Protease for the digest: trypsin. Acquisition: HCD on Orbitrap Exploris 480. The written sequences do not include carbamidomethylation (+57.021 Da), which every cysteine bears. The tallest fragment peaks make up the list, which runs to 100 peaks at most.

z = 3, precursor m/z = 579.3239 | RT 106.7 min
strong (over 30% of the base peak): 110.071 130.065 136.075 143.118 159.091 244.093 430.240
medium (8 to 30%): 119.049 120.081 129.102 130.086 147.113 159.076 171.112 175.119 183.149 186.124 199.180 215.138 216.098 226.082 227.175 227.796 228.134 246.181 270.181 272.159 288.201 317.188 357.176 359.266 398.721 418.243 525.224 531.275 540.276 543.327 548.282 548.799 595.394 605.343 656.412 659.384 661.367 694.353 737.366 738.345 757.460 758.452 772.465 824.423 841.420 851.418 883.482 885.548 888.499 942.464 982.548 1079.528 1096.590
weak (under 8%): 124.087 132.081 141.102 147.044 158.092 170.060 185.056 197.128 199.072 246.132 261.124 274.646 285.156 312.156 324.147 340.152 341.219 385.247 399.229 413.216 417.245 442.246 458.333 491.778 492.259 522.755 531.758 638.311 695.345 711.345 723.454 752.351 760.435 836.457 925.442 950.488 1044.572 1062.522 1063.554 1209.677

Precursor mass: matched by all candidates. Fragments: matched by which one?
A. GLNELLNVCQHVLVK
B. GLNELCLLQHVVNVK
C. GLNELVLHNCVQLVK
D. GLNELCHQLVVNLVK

A, sequence GLNELLNVCQHVLVK. A count of matched b and y ions gives 16 for A, 6 for B, 7 for C and 7 for D.

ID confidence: 0.99
Fragment annotation:
y1	147.113
y2	246.181
y3	359.266
y4	458.333
y5	595.394
y6	723.454
y7	883.482
y7 2+	442.246
y8	982.548
y8 2+	491.778
y9	1096.590
y9 2+	548.799
y10	1209.677
y10 2+	605.343
b2	171.112
b3	285.156
y1-H2O	129.102
y1-NH3	130.086
b8-NH3	836.457
a2	143.118
LLN internal	341.219
LNE internal	357.176
VCQH internal	525.224
immonium H	110.071
Apparently also in the isolation window: LGVMTLLPASR, 2+, precursor 579.34. Ions: y1 175.119, b3 270.181, y4 430.240, y5 543.327, y6 656.412, y7 757.460, y8 888.499